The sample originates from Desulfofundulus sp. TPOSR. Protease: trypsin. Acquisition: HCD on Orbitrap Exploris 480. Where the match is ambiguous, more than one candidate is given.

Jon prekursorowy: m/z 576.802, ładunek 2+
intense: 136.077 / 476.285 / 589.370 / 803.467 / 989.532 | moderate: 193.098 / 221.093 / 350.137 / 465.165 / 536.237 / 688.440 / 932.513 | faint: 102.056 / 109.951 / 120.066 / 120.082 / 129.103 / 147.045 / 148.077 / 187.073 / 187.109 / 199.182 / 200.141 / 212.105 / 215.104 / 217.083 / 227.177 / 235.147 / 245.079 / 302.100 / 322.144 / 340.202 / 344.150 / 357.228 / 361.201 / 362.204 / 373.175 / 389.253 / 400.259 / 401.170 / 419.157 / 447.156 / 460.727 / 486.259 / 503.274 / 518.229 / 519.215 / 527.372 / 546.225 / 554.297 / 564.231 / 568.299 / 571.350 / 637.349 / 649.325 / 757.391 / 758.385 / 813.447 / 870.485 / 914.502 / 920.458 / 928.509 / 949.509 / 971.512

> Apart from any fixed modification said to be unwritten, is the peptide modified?
No.

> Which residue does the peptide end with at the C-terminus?
Threonine (T).

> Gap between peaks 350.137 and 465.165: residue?
Gap of 115.028 observed, consistent with residue mass 115.027 for aspartate (D).

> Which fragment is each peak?
102.06 = y1-H2O, 120.07 = y1, 136.08 = imm(Y), 187.07 = int. GE, 187.11 = int. DV-CO, 193.10 = a2, 215.10 = int. DV, 217.08 = int. ED-CO, 221.09 = b2, 245.08 = int. ED, 302.10 = int. GED, 322.14 = a3, 344.15 = int. EDV, 350.14 = b3, 357.23 = int. LSR, 389.25 = y3, 401.17 = int. GEDV, 447.16 = b4-H2O, 460.73 = b8 2+, 465.17 = b4, 476.29 = y4, 486.26 = y9-H2O 2+, 536.24 = a5, 546.23 = b5-H2O, 564.23 = b5, 589.37 = y5, 688.44 = y6, 803.47 = y7, 914.50 = y8-H2O, 920.46 = b8, 932.51 = y8, 989.53 = y9

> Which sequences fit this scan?
YGEDVLSRIT
Confidence: confident, 99%

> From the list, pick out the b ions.
b2, b3, b4, b5 and b8.

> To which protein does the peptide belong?
DUF4445 domain-containing protein (GFC01_15180, A0A6N7IUK3, Desulfofundulus thermobenzoicus), residues 244 to 253 (not unique: other genes encoding it, 2).

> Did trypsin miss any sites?
It contains 1, located after R8.